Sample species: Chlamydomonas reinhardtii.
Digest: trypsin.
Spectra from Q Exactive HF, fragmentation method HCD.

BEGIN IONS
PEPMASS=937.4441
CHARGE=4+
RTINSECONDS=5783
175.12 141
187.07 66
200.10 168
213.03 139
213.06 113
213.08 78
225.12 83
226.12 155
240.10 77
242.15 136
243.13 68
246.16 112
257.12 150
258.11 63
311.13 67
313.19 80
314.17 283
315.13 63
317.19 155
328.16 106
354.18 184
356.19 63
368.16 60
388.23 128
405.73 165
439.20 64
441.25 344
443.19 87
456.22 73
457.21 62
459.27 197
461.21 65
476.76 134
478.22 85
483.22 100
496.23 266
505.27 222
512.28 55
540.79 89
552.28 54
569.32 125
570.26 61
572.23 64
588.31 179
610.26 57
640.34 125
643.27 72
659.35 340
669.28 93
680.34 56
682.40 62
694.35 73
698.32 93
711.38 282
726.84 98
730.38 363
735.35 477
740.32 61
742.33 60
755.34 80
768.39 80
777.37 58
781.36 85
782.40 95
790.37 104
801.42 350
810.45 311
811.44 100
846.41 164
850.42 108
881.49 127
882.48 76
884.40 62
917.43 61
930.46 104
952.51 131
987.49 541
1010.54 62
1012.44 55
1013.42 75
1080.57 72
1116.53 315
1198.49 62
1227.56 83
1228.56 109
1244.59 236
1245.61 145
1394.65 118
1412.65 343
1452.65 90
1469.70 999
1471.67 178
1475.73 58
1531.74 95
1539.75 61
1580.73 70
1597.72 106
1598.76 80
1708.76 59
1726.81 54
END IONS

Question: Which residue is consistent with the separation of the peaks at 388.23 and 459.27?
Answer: A difference of 71.04 is observed; it matches alanine (A), residue mass 71.04.

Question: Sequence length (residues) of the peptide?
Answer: Residue count: 39.

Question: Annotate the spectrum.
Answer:
- 175.12: y1 +R
- 246.16: y2 +A
- 317.19: y3 +A
- 388.23: y4 +A
- 459.27: y5 +A
- 588.31: y6 +E
- 659.35: y7 +A
- 730.38: y8 +A
- 801.42: y9 +A
- 930.46: y10 +E
- 987.49: y11 +G
- 1116.53: y12 +E
- 1244.59: y13 +Q
- 1469.70: y15 +PQ
- 735.35: y15 2+
- 242.15: b2 +LQ
- 313.19: b3 +A
- 441.25: b4 +Q
- 640.34: b6 +QA
- 711.38: b7 +A
- 810.45: b8 +V
- 952.51: b10 +AA
- 1227.56: y13-NH3
- 726.84: y15-NH3 2+
- 1580.73: y16-NH3
- 790.37: y16-H2O 2+
- 225.12: b2-NH3
- 552.28: b5-NH3
- 694.35: b7-NH3
- 187.07: internal AD
- 200.10: internal QA
- 226.12: internal QP
- 240.10: internal QE-H2O
- 257.12: internal QQ
- 258.11: internal QE
- 315.13: internal QEG
- 328.16: internal QAQ
- 354.18: internal QQP
- 456.22: internal QAQQ
- 483.22: internal PQQE
- 1228.56: y13-NH3 isotope

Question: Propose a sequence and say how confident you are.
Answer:
1) LQAQQAAVAAGAADGEAGNQAQQQPQQEGEAAAEAAAAR: 99%

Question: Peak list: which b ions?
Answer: b2, b3, b4, b6, b7, b8 and b10.